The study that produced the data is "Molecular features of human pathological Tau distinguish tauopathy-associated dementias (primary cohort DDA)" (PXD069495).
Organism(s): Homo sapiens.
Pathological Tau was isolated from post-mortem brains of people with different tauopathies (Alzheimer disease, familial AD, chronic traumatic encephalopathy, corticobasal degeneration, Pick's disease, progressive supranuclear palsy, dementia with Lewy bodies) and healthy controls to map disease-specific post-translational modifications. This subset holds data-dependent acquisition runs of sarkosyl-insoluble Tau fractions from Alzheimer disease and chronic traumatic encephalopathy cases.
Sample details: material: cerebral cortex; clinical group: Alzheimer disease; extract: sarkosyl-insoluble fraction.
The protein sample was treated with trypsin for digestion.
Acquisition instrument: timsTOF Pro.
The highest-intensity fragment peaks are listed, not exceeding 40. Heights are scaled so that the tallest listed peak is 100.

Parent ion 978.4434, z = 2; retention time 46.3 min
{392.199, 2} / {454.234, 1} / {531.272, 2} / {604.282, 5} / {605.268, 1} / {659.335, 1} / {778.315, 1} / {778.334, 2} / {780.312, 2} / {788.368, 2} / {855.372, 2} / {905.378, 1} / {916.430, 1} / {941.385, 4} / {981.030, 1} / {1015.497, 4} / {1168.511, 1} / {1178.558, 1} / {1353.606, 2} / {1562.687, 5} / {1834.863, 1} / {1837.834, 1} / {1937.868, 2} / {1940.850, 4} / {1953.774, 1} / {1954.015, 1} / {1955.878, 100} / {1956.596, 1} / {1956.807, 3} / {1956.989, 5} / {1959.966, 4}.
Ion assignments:
* 392.199 = y3
* 604.282 = y5
* 778.315 = y6
* 941.385 = y7
* 1168.511 = y9
* 1562.687 = y12
* 855.372 = y13++
* 531.272 = b4
* 659.335 = b5
* 788.368 = b6
* 916.430 = b7
* 1015.497 = b8
* 1178.558 = b9
* 905.378 = b14++
* 1955.878 = precursor
Candidate peptides:
  FVFHQEQVYC(+71.04)PDC(+71.04)AK | firm
Elemental formula: C88H126N22O25S2 | Calculated monoisotopic mass: 1954.8706 Da | Mass error: +0.8 ppm | Matched intensity: 80% | Bonds covered: 11 of 14 | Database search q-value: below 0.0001 | Order not shown by the fragments: F1-V2, P11-D12, C13-A14